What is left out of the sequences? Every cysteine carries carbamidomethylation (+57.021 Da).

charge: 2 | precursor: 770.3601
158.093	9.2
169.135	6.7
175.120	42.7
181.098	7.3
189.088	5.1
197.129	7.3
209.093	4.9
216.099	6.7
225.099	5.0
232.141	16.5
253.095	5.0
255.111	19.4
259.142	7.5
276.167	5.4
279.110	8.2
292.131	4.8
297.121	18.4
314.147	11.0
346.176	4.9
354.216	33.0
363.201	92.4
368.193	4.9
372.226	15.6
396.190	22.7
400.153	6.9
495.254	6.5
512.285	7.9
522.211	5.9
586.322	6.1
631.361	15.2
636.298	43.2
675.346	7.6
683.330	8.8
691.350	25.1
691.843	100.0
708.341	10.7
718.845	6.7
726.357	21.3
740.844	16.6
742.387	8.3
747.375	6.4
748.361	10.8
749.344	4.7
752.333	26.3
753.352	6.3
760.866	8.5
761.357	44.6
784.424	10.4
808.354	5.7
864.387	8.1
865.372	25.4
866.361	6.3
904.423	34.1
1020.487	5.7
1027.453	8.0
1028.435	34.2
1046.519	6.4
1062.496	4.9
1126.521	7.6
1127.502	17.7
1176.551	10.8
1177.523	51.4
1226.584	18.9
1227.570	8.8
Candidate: (+43.01)-DRVVYGGNSADSTR
Probability: 40%
Precursor neutral mass: 1538.706 Da
Fragment ions: 363.201 is y3; 1177.523 is b11; 761.357 is p-H2O(2+); 636.298 is y6; 175.120 is y1; 904.423 is b8; 691.350 is y13(2+); 158.093 is y1-NH3; 864.387 is y9; 1027.453 is y10; 1126.521 is y11; 259.142 is y2-NH3; 276.167 is y2; 1062.496 is b10; 346.176 is y3-NH3

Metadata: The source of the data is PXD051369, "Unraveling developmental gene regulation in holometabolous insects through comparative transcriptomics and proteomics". Sampled organism(s): Bombyx mori. Proteolysis was carried out with trypsin. Instrument used: Orbitrap Exploris 480. Fragmentation used: HCD.